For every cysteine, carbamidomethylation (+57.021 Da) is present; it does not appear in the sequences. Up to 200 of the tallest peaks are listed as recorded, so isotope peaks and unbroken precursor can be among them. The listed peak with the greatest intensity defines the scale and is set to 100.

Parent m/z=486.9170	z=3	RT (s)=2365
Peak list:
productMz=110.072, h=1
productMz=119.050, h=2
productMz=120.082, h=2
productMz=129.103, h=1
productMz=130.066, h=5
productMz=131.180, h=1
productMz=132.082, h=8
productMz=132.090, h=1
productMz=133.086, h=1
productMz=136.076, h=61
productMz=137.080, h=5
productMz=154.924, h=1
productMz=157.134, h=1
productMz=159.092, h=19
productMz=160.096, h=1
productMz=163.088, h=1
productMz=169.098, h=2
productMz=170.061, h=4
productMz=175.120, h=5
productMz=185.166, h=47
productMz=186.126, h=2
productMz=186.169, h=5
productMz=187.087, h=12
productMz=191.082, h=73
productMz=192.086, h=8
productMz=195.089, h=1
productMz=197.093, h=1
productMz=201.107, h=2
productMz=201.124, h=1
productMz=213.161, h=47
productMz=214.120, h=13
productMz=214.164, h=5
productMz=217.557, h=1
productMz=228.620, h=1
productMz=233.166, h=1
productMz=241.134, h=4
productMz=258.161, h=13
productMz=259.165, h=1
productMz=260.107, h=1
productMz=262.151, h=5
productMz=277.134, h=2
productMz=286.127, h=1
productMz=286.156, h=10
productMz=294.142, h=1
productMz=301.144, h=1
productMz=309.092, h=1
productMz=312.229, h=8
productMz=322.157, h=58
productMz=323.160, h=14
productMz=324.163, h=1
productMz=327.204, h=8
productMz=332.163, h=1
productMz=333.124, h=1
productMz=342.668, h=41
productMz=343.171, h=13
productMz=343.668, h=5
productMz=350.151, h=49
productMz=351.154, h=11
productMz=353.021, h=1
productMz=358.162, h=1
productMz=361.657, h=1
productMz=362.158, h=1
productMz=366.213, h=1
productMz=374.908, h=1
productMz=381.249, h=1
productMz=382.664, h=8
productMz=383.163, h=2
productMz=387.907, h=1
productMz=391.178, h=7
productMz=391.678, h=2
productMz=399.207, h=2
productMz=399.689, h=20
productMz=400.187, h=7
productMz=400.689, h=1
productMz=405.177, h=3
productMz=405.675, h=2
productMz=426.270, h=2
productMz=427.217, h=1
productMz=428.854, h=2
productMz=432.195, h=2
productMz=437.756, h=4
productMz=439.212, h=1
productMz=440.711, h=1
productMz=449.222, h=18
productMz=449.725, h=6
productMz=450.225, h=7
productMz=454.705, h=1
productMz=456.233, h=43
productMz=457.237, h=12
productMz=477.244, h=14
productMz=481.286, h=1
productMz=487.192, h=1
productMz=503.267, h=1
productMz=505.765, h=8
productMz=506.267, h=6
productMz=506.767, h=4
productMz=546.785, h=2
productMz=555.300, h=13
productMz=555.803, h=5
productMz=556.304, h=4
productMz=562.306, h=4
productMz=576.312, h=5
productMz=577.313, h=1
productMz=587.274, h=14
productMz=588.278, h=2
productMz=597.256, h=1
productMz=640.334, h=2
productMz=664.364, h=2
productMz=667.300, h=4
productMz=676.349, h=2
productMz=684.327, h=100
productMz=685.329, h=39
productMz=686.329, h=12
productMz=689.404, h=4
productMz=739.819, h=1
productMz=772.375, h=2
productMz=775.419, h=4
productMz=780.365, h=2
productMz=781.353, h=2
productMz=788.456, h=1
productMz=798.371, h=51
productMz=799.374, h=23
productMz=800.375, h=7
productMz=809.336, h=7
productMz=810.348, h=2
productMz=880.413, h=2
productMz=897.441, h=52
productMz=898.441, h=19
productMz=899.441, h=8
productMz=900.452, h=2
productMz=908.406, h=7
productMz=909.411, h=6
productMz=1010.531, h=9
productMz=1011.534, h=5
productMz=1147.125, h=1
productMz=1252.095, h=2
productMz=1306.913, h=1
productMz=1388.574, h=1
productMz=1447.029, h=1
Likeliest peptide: YWVIVNPMGHSR (prob. 98%)
Modified residues: none
Intensity explained: 79%
Backbone bonds with an ion: 10 of 11
From protein: Proteinase-activated receptor 2 (F2RL1, P55085)
Protein positions: 174-185
Observed mass: 1457.729 Da
What each peak is: y6 (684.327), immonium Y (136.076), a2 (322.157), y8 (897.441), y7 (798.371), b2 (350.151), internal VI-CO (185.166), internal VI (213.161), y4 (456.233), y6^2+ (342.668), y6 13C (685.329), y7 13C (799.374), y7^2+ (399.689), y8 13C (898.441), immonium W (159.092), b3 (449.222), a2 13C (323.160), y5 (587.274), internal VN (214.120), y10^2+ (555.300), y6^2+ 13C (343.171), internal WV-CO (258.161), y4 13C (457.237), y6 13C2 (686.329), b2 13C (351.154), internal WV (286.156), y9 (1010.531), internal IVN (327.204), y9^2+ (505.765), internal VIV (312.229), y8 13C2 (899.441), y7-NH3^2+ (391.178), y7 13C2 (800.375), y7^2+ 13C (400.187), b3 13C (450.225), y9^2+ 13C (506.267), y10^2+ 13C (555.803), immonium Y 13C (137.080), internal VI-CO 13C (186.169), y2 (262.151), y9 13C (1011.534), y1 (175.120), internal VI 13C (214.164), b4 (562.306), y10^2+ 13C2 (556.304), y6-NH3 (667.300), y9^2+ 13C2 (506.767), b6 (775.419), y10-NH3^2+ (546.785), y5 13C (588.278), y7-NH3^2+ 13C (391.678), y3 (399.207), y8 13C3 (900.452), y7-H2O (780.365), internal VN-CO (186.126), internal VIVN (426.270), y8-NH3 (880.413), y5^2+ (294.142), y8-NH3^2+ (440.711), immonium H (110.072), y7^2+ 13C2 (400.689), immonium W 13C (160.096), internal WV-CO 13C (259.165), internal GH (195.089), a2 13C2 (324.163), y4^2+ (228.620)

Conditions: Source species: Homo sapiens. Peptides were produced with trypsin as the protease. Acquired with HCD fragmentation.